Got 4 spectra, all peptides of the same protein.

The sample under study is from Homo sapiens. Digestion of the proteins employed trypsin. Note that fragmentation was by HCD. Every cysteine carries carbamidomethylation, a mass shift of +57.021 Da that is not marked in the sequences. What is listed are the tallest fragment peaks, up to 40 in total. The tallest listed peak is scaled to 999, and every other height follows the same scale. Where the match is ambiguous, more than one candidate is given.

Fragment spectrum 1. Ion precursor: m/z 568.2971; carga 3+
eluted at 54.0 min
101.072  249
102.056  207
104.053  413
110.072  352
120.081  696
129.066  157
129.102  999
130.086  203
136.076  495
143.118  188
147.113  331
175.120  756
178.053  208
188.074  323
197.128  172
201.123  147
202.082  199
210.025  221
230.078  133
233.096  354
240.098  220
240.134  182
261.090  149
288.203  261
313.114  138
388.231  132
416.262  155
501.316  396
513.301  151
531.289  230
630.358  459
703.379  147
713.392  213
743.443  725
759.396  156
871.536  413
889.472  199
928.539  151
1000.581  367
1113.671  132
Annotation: 175.120 (y1 +R) | 388.231 (y3 +NV) | 501.316 (y4 +L) | 630.358 (y5 +E) | 743.443 (y6 +L) | 871.536 (y7 +K) | 1000.581 (y8 +E) | 1113.671 (y9 +L) | 261.090 (b2 +ME) | 713.392 (y12-NH3++) | 233.096 (a2) | 101.072 (imm(Q)) | 102.056 (imm(E)) | 104.053 (imm(M))
First choice: MEQSNLEKLELNVR
Conf.: 99%
Alternatives: none close

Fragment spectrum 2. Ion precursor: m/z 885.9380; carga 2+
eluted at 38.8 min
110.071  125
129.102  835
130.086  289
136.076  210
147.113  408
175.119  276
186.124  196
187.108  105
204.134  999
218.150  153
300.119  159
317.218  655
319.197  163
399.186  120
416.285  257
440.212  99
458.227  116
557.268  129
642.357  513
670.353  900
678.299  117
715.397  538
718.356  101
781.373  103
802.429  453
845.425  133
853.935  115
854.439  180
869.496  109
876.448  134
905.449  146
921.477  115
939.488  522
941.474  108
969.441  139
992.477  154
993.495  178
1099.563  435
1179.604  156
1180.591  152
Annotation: 147.113 (y1 +K) | 204.134 (y2 +G) | 317.218 (y3 +L) | 416.285 (y4 +V) | 715.397 (y7 +PSD) | 802.429 (y8 +S) | 939.488 (y9 +H) | 458.227 (b5) | 969.441 (b9) | 678.299 (b13++) | 129.102 (y1-H2O) | 130.086 (y1-NH3) | 186.124 (y2-H2O) | 187.108 (y2-NH3) | 921.477 (y9-H2O) | 440.212 (b5-H2O) | 905.449 (b9-CH4SO) | 992.477 (b10-CH4SO) | 853.935 (p-CH4SO++) | 300.119 (int. PSD) | 399.186 (int. PSDV) | 110.071 (imm(H)) | 854.439 (p-CH4SO++ 13C)
First choice: LGTGEM[Oxidation]NIHSPSDVLGK
Conf.: 99%
Alternatives: none close

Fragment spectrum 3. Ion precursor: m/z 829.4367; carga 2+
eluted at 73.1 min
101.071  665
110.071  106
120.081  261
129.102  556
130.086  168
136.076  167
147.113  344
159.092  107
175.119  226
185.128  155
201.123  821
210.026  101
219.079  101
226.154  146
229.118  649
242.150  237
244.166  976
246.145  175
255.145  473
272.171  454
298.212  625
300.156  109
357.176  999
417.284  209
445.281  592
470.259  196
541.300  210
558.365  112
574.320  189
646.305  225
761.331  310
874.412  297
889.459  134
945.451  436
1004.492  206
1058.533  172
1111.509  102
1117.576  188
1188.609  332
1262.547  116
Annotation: 147.113 (y1 +K) | 244.166 (y2 +P) | 574.320 (y5 +SKD) | 889.459 (y8 +SLD) | 1004.492 (y9 +D) | 1117.576 (y10 +I) | 1188.609 (y11 +A) | 229.118 (b2 +DL) | 357.176 (b3 +Q) | 470.259 (b4 +I) | 541.300 (b5 +A) | 129.102 (y1-H2O) | 130.086 (y1-NH3) | 226.154 (y2-H2O) | 201.123 (a2) | 185.128 (int. IA) | 242.150 (int. LQ) | 298.212 (int. IAI) | 300.156 (int. AID) | 101.071 (imm(Q))
First choice: DLQIAIDSLDSKDPK
Conf.: 99%
Alternatives: none close

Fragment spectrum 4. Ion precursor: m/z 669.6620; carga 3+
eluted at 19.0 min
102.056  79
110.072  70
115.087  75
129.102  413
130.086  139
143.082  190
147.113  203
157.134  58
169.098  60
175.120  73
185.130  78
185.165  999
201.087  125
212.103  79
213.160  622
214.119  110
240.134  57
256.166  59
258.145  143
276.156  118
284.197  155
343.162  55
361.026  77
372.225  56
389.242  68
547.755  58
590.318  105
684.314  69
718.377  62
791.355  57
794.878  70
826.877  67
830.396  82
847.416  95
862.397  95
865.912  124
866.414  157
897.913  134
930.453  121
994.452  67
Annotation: 147.113 (y1 +K) | 276.156 (y2 +E) | 389.242 (y3 +L) | 590.318 (y5 +SN) | 718.377 (y6 +Q) | 847.416 (y7 +E) | 994.452 (y8 +M[Oxidation]) | 791.355 (y13++) | 826.877 (y14++ +A) | 862.397 (y15++ +A) | 897.913 (y16++ +A) | 213.160 (b2 +VL) | 284.197 (b3 +A) | 866.414 (b16++) | 129.102 (y1-H2O) | 130.086 (y1-NH3) | 258.145 (y2-H2O) | 830.396 (y7-NH3) | 930.453 (y8-CH4SO) | 794.878 (y14-CH4SO++) | 865.912 (y16-CH4SO++) | 185.165 (a2) | 115.087 (int. AA-CO) | 143.082 (int. AA) | 157.134 (int. LA-CO) | 185.130 (int. LA) | 201.087 (int. AE) | 214.119 (int. AAA) | 256.166 (int. LAA) | 343.162 (int. AAAE) | 102.056 (imm(E))
First choice: VLAAAEENSKM[Oxidation]EQSNLEK
Conf.: 99%
Alternatives: none close

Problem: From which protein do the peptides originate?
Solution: Centriolin (CNTRL, Q7Z7A1).